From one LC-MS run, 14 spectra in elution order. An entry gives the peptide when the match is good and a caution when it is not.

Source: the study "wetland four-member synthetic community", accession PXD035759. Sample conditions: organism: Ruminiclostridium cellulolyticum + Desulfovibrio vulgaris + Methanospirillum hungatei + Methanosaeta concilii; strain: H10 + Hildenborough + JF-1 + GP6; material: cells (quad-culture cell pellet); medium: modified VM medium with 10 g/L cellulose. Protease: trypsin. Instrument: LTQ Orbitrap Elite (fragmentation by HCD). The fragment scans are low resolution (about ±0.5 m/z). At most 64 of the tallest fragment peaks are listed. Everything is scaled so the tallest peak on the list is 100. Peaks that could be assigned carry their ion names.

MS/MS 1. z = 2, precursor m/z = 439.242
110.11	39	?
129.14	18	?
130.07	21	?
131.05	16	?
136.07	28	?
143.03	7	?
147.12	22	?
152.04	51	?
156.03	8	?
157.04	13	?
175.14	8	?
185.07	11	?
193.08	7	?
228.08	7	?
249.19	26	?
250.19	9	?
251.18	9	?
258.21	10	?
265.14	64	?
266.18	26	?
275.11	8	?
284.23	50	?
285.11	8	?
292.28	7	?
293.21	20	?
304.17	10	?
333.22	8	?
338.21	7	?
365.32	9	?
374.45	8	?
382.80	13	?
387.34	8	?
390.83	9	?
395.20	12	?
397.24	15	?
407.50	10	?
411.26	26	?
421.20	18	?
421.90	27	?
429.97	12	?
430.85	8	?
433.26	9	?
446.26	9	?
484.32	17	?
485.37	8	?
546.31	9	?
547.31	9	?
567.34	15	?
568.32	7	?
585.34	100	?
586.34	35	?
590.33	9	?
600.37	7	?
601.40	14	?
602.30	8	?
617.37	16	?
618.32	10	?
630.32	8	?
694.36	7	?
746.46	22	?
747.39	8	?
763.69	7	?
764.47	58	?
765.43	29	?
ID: no confident match

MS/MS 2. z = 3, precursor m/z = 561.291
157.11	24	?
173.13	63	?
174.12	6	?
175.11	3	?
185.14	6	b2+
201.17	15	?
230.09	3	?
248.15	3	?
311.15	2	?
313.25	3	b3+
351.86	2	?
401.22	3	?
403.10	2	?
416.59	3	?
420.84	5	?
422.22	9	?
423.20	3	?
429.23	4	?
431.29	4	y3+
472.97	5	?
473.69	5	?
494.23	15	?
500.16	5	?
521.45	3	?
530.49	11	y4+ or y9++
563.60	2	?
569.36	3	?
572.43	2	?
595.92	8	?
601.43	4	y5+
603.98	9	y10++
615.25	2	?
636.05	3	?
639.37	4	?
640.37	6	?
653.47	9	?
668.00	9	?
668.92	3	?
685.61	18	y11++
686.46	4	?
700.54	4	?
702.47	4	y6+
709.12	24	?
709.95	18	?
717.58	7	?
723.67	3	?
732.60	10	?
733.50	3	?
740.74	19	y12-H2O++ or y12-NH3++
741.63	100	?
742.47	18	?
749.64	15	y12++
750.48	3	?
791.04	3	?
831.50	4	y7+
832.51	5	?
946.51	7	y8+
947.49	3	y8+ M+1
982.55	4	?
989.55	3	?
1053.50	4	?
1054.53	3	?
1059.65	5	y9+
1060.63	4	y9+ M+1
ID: AIQYM[Oxidation]IDETAVQKR, probability 99%
Order not shown by the fragments: A1-I2, A10-V11, Q12-R14

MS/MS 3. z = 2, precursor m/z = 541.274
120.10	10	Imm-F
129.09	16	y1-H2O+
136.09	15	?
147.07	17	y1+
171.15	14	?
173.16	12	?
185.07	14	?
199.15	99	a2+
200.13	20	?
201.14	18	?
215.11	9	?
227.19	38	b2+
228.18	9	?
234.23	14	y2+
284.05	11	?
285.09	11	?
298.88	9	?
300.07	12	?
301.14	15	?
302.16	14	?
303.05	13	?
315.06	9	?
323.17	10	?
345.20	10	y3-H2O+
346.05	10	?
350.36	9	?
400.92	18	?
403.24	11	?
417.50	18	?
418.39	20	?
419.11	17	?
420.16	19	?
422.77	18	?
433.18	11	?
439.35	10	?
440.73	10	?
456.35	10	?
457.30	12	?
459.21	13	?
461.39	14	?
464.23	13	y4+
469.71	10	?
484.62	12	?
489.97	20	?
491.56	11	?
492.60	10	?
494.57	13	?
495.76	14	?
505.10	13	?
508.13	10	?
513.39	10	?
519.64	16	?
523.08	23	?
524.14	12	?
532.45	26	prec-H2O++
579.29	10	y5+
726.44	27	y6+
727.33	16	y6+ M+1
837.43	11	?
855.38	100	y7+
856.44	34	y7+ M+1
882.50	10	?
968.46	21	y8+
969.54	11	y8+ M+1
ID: IIEFDTESK, probability 99%
Order not shown by the fragments: T6-E7

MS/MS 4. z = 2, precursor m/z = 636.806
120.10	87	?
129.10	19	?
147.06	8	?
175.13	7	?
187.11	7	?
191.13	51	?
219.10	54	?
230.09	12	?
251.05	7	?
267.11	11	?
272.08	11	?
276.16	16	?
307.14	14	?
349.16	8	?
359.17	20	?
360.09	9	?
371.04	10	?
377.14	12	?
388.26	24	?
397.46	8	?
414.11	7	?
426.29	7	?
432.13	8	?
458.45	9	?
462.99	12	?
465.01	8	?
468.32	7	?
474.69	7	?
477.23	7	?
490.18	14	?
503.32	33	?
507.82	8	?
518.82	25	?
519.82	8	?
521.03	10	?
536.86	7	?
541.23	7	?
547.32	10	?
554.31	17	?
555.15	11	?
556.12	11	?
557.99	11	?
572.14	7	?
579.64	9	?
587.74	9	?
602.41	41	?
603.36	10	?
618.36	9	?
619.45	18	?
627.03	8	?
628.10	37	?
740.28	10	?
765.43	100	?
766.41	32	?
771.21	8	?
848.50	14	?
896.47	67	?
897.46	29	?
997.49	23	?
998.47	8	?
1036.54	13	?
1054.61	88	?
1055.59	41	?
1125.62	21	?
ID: no peptide assigned

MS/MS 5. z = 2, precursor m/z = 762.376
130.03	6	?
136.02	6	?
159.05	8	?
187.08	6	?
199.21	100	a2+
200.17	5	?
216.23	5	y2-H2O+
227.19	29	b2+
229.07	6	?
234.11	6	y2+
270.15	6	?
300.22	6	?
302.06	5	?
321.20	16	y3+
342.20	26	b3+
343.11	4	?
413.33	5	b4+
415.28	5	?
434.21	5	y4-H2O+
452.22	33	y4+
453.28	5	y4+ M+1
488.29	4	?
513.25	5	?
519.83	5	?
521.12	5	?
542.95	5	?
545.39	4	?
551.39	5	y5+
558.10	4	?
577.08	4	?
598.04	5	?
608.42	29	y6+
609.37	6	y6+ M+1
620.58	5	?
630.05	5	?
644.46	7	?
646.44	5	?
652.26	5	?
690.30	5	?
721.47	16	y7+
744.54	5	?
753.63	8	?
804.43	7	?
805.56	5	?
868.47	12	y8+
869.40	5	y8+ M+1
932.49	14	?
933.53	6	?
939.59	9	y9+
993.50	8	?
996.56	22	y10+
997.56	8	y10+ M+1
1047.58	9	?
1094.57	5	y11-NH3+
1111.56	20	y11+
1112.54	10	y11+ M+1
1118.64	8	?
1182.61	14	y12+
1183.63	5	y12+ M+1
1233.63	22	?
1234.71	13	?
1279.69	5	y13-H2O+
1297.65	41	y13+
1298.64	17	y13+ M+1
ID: LIDADGAM[Oxidation]LGVMSSK, probability 99%
Order not shown by the fragments: S14-K15

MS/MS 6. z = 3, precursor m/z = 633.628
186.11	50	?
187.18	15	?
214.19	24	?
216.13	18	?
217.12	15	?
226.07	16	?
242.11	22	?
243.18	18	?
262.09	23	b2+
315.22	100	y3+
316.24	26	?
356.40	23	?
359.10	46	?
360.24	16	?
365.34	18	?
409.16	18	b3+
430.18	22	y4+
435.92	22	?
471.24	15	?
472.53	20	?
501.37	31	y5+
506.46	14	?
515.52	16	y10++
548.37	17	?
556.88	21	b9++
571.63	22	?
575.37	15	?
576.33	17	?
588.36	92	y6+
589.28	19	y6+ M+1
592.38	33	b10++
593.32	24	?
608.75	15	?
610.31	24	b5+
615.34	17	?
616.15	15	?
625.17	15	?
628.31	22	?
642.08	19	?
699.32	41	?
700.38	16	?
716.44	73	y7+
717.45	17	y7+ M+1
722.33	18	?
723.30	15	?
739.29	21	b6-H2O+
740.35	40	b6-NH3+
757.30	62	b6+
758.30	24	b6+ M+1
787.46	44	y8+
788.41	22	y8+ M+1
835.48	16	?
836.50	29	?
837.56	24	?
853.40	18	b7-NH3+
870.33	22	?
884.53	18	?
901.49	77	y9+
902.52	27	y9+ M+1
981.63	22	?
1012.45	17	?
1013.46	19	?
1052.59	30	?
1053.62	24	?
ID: FNM[Oxidation]NSFLQNAQSADPAK, probability 99%
Order not shown by the fragments: F1-N2, N4-S5, P15-K17

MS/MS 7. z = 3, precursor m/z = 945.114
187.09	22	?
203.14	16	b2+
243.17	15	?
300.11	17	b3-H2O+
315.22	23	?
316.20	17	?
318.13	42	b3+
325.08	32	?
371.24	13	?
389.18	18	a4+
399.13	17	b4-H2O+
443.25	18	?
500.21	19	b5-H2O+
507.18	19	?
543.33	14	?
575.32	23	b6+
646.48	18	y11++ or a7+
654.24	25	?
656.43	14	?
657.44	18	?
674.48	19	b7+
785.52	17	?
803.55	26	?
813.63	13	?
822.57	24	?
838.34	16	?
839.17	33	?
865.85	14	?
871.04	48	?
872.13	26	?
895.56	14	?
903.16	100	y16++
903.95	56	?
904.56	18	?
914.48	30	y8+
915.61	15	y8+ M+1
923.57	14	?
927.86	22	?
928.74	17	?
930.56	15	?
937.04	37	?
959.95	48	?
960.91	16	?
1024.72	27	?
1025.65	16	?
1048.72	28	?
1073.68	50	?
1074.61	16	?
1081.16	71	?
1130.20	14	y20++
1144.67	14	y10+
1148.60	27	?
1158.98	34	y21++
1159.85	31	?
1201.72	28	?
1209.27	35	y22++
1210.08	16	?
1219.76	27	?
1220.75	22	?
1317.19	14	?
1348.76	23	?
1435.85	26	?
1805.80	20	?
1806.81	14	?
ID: TTDVTGVIEIPEGTEM[Oxidation]VMPGDHITM[Oxidation]K, probability 60%; alternatively TTDVTGVIEIPEGTEMVM[Oxidation]PGDHITM[Oxidation]K, probability 15%; alternatively TTDVTGVIEIPEGTEM[Oxidation]VM[Oxidation]PGDHITMK, probability 10%

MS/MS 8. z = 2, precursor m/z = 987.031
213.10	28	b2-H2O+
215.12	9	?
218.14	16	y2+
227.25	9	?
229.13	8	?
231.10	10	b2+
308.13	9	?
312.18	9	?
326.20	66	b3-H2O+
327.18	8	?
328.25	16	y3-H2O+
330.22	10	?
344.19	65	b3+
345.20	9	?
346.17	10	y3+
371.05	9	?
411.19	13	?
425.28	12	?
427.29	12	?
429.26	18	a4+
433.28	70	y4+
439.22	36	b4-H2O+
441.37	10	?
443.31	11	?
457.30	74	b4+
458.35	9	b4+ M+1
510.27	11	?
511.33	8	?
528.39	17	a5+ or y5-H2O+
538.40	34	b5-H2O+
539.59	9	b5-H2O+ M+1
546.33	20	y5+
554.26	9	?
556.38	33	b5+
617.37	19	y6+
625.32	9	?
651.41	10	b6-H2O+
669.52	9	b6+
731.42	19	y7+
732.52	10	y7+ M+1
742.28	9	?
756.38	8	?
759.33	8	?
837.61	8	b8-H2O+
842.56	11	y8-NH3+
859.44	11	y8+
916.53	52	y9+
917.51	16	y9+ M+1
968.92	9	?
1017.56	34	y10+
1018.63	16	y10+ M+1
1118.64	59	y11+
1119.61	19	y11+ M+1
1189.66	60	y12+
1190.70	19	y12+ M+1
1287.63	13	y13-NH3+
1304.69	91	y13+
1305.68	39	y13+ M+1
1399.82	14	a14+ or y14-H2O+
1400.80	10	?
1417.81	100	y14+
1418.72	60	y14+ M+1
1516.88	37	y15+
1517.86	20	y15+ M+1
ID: ETLLVLDATTGQNAISQAK, probability 99%
Order not shown by the fragments: E1-T2, A18-K19

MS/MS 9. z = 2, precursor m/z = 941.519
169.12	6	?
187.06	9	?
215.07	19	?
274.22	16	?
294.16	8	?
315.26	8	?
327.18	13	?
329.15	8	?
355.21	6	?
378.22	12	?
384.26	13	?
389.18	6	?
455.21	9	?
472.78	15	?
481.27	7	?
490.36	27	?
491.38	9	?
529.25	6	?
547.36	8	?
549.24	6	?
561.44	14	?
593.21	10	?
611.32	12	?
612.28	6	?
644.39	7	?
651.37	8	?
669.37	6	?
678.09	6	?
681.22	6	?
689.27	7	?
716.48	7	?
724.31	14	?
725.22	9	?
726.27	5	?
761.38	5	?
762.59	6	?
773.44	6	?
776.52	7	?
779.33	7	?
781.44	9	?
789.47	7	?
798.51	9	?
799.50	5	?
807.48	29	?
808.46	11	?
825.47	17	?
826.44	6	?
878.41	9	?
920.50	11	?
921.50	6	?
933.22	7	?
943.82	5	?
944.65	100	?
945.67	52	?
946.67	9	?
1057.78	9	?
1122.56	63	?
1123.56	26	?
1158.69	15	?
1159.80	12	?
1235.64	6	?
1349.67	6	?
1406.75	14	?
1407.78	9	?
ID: unknown

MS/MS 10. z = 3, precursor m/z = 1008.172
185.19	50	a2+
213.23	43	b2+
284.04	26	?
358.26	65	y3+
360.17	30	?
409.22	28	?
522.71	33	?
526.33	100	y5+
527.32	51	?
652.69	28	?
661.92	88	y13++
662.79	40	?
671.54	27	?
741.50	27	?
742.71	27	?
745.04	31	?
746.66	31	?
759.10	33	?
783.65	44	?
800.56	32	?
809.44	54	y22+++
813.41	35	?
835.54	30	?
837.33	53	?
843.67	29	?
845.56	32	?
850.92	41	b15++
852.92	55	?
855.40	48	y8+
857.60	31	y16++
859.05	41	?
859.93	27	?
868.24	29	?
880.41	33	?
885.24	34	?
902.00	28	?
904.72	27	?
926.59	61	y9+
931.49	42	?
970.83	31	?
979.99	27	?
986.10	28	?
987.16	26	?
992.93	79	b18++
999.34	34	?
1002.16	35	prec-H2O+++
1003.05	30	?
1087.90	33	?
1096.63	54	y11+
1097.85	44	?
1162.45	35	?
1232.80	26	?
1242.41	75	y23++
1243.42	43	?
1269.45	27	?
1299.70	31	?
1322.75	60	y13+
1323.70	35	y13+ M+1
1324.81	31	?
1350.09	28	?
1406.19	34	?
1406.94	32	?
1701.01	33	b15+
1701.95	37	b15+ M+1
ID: LVLTLGYSHPVEM[Oxidation]EDPEGIATEVPAPNK, probability 90%
Order not shown by the fragments: L1-V2, L3-L5, Y7-E12, M13-D15, P16-E17, T21-V23, P24-A25, P26-K28

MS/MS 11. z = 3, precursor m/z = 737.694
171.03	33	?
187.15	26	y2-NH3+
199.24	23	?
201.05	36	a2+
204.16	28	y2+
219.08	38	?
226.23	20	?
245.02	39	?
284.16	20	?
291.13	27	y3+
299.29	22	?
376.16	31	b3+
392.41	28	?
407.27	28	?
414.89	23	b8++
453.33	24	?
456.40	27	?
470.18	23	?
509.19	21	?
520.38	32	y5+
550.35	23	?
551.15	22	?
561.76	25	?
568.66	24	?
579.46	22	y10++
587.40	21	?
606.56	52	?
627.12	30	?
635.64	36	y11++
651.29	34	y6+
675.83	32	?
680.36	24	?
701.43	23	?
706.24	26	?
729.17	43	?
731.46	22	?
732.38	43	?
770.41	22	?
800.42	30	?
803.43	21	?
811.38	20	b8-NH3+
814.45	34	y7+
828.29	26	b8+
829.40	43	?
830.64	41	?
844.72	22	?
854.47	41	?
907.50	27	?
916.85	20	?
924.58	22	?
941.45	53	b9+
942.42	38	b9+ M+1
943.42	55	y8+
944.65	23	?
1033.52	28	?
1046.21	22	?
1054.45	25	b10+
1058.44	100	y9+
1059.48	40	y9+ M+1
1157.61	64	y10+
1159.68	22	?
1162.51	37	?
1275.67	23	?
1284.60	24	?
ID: LDM[Oxidation]LPNGAIIVDEYMQTSGK, probability 99%
Order not shown by the fragments: L1-M3, L4-A8, Q16-T17, G19-K20

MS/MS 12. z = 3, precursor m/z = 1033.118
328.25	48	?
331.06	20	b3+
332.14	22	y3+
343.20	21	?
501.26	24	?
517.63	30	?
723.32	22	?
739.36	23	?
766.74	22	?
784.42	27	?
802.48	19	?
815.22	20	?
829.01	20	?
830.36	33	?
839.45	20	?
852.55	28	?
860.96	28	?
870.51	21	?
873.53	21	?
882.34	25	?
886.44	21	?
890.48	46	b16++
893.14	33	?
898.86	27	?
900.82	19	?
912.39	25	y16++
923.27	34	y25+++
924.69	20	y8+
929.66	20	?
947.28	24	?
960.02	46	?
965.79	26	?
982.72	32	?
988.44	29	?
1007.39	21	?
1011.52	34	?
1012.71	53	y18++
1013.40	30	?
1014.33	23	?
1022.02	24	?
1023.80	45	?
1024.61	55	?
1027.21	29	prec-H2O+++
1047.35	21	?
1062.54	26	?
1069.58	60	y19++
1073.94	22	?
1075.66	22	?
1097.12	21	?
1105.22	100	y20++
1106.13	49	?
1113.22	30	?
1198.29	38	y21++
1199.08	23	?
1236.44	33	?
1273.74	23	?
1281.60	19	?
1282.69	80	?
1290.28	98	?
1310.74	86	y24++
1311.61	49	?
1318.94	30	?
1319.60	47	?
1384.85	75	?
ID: DSQM[Oxidation]GPAWANSLFEDNAEHGYGMQLGQK, probability 90%
Order not shown by the fragments: D1-Q3, G5-A7, S11-L12, F13-N16, A17-G20, Y21-L25, G26-K28

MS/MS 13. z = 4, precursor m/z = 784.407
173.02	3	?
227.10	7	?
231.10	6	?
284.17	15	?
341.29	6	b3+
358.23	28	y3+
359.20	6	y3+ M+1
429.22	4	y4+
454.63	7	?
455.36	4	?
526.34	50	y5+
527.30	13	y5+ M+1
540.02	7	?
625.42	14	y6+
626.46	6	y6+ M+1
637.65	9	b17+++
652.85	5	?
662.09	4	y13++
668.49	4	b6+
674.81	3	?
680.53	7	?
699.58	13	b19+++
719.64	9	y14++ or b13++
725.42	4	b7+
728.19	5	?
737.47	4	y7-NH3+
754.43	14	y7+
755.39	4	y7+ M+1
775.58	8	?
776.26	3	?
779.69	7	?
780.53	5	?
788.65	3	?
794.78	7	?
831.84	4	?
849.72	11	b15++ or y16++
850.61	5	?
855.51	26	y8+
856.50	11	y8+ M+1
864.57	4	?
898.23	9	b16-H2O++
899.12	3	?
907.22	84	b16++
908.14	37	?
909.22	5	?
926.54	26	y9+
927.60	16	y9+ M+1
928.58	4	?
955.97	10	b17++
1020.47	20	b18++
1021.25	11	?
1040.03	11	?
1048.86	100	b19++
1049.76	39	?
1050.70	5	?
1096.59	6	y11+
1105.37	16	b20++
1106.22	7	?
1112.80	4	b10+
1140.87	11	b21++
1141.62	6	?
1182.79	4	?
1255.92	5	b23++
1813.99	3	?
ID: KLVLTLGYSHPVEMEDPEGIATEVPAPNK, probability 99%
Order not shown by the fragments: K1-V3, L4-L6, Y8-H10, P11-D16, P27-K29

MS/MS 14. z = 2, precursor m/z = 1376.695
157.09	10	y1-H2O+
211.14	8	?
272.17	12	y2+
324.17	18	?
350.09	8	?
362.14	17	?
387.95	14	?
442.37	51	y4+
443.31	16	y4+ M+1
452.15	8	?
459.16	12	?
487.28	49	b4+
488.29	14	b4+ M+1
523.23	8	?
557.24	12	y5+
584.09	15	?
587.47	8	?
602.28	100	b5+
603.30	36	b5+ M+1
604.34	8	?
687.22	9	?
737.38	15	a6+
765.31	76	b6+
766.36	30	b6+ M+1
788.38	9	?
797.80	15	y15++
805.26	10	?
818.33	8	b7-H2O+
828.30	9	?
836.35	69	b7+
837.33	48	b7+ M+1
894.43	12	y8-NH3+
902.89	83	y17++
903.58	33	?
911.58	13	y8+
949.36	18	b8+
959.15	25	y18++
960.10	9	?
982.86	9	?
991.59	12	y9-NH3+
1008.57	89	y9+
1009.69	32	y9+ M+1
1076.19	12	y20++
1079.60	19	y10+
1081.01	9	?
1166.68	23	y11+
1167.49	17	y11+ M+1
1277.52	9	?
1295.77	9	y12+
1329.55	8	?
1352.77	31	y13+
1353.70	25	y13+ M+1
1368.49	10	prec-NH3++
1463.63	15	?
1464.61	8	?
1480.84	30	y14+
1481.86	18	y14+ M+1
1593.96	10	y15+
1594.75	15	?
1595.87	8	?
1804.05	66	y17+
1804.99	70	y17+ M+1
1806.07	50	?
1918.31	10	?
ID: [Gln->pyro-Glu]-QEFVDYALPLIQGESAPPKEDGLPR, probability 99%
Order not shown by the fragments: Q1-V4, P9-L10, P18-E20, G22-L23, P24-R25